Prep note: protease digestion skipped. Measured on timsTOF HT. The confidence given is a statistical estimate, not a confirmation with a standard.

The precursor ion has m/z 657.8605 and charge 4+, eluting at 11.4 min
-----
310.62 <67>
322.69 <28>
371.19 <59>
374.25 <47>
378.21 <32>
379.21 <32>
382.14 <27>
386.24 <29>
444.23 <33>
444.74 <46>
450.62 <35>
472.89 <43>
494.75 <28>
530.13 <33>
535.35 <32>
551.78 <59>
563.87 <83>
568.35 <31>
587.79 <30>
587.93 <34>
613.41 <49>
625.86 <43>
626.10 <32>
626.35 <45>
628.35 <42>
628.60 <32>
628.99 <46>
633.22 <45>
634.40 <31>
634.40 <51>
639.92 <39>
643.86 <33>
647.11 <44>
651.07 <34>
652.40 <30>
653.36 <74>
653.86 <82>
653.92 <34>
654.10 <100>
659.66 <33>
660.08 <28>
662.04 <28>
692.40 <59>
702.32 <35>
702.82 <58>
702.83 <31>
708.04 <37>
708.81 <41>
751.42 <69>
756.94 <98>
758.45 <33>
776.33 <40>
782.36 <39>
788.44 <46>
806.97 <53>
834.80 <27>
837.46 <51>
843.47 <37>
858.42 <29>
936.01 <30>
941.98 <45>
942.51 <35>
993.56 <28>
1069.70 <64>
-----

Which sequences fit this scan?
GAHIKHNEETGDNVGPLIIKKKET
Match confidence: firm

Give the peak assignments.
1069.70	y9
535.35	y9²⁺
563.87	y10²⁺
806.97	y15²⁺
936.01	y17²⁺
708.04	y19³⁺
788.44	y21³⁺
379.21	b4
322.69	b6²⁺
444.23	b8²⁺
587.79	b11²⁺
702.32	b13²⁺
941.98	b18²⁺
751.42	b21³⁺
626.35	b6-H2O
371.19	b7-NH3²⁺
653.36	parent-H2O⁴⁺
386.24	internal KKE
702.82	b13²⁺ iso1

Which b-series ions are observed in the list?
b4, b6, b8, b11, b13, b18 and b21.